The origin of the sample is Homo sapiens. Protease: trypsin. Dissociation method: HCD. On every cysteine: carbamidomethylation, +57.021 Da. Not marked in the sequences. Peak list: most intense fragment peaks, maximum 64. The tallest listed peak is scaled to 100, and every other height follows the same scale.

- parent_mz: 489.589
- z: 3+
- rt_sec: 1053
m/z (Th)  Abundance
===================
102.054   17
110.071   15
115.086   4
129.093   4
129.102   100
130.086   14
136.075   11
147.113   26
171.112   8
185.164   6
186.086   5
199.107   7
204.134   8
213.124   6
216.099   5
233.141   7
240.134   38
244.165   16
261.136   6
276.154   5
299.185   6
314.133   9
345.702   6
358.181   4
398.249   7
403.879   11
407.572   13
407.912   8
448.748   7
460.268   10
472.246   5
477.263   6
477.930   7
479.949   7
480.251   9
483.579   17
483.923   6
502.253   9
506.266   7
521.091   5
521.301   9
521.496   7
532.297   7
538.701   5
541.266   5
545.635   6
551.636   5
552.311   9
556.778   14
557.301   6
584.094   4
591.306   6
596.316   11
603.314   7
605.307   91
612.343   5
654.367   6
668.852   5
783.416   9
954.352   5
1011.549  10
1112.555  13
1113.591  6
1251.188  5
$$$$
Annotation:
| m/z | ion |
|---|---|
| 147.113 | y1 +K |
| 199.107 | y3(2+) +SY |
| 654.367 | y5 +TR |
| 448.748 | y7(2+) +LE |
| 506.266 | y8(2+) +D |
| 1112.555 | y9 +T |
| 556.778 | y9(2+) |
| 605.307 | y10(2+) +P |
| 129.102 | y1-18 |
| 130.086 | y1-17 |
| 596.316 | y10-18(2+) |
| 240.134 | b2-18 |
| 102.054 | a1 |
| 483.579 | precursor-18(3+) |
| 314.133 | int. PTD |
| 136.075 | imm Y |
Candidate: EKPTDLETRSYK, 99%
Modified residues: none; Backbone bonds with an ion: 7 of 11; Protein's organism: Homo sapiens; Neutral mass: 1465.745 Da